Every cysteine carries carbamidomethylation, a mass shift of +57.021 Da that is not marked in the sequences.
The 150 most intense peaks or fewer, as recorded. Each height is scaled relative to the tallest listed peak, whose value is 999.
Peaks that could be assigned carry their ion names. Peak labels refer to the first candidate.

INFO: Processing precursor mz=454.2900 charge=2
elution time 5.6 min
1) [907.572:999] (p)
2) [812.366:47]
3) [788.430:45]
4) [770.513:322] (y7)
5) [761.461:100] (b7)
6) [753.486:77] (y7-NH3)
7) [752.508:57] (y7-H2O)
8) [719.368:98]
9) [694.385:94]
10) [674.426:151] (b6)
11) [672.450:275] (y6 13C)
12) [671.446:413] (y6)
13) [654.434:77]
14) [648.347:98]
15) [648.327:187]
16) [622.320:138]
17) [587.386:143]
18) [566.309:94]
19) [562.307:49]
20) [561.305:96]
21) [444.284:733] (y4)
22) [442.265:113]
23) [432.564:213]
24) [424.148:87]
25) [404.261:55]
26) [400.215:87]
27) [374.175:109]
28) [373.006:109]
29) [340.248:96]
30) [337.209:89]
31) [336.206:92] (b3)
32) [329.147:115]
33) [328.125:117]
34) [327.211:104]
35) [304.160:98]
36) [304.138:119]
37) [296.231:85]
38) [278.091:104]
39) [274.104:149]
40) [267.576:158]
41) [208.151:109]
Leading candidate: HVVKPLSK
Estimated confidence: 0.99
Modified residues: none; Intensity explained: 50%; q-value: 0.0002; Neutral mass: 906.565 Da; Stretches of unproven order: P5-L6

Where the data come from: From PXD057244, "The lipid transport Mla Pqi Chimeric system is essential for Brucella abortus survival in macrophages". The sample is from Brucella abortus. Sample conditions: material: cell lysate; extract: Strep-tag affinity pull-down of MpcA (MagStrep XT beads). The protease used was trypsin. Source instrument: timsTOF Pro.